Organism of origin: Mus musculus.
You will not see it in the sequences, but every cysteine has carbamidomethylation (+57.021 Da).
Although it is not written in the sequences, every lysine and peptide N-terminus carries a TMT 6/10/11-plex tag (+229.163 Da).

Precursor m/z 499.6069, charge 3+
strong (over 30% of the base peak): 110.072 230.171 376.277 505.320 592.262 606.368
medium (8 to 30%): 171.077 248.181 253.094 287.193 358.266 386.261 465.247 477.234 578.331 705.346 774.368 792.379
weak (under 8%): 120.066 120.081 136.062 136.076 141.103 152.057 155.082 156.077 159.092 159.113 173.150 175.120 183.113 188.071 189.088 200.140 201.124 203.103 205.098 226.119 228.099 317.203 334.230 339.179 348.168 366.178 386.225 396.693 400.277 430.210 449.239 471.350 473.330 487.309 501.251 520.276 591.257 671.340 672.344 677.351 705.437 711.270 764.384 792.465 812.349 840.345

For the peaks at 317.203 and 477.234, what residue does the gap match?
The observed gap, 160.031, agrees with the residue mass of cysteine (C) with carbamidomethylation, 160.031.

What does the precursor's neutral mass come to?
(m/z − 1.00728) × 3 = 1495.799 Da.

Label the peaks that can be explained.
* 592.262 = b3
* 606.368 = y3
* 376.277 = y1
* 230.171 = cleaved tag
* 505.320 = y2
* 774.368 = b5-H2O
* 792.379 = b5
* 358.266 = y1-H2O
* 705.346 = b4
* 477.234 = b2
* 487.309 = y2-H2O
* 317.203 = b1
* 705.437 = y4
* 764.384 = a5
* 792.465 = y5
* 183.113 = int(IS-H2O)
* 201.124 = int(IS)
* 677.351 = a4
* 449.239 = a2

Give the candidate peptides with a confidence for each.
{"SCN[+0.9840]ISVTEK": 0.99}

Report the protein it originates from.
Embigin (Emb, P21995), residues 60 to 68.

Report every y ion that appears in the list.
y1, y2, y3, y4 and y5.

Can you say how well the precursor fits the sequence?
Expected m/z 499.6059; deviation +2.1 ppm.

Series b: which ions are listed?
b1, b2, b3, b4 and b5.